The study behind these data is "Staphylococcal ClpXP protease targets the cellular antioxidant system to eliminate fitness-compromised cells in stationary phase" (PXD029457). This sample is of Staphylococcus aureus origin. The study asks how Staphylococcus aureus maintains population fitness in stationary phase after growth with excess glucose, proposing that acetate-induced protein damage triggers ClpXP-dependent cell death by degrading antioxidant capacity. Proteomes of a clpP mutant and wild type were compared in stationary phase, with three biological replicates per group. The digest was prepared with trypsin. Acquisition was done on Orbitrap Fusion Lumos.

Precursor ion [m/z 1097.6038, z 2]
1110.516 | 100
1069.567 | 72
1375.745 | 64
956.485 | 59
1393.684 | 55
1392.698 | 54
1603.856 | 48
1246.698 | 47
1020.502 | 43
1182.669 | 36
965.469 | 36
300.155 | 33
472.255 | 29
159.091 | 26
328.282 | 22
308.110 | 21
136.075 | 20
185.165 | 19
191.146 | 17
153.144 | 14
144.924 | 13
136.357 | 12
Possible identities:
1. VLVTLLHQLNDEVETGLTSL - 0.25
Precursor neutral mass: 2193.193 Da
What each peak is: 1246.698 = b(11), 1375.745 = b(12), 1603.856 = b(14), 185.165 = a(2)